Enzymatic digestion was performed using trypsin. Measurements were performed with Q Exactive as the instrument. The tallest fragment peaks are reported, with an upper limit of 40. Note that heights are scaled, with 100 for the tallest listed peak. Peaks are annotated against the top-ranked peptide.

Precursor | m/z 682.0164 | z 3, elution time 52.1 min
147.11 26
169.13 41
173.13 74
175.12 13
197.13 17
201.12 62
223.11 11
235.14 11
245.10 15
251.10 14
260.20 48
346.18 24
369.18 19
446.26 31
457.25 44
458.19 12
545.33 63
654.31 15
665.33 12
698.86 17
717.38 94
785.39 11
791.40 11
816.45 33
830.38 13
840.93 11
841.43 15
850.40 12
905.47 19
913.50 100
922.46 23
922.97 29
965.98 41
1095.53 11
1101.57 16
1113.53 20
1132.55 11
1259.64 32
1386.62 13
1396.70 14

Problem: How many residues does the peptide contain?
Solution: It has 20 residues.

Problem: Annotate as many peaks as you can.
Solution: 147.11 y1 +K, 260.20 y2 +I, 446.26 y4 +GE, 545.33 y5 +V, 717.38 y7 +GD, 816.45 y8 +V, 913.50 y9 +P, 457.25 y9++, 1101.57 y11 +ST, 1259.64 y13 +GT, 1396.70 y14 +H, 698.86 y14++, 791.40 y16++ +NA, 840.93 y17++ +V, 922.46 y18++ +Y, 965.98 y19++ +S, 201.12 b2 +IS, 785.39 b7, 346.18 b3-H2O, 1113.53 b11-H2O, 173.13 a2, 169.13 int. PV-CO, 197.13 int. PV, 223.11 int. SY-CO, 251.10 int. SY, 369.18 int. PVGD, 841.43 y17++ isotope, 922.97 y18++ isotope

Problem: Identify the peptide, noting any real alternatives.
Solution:
1. ISYVNAHGTSTPVGDVGEIK | 0.99

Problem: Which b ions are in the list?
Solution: b2 and b7.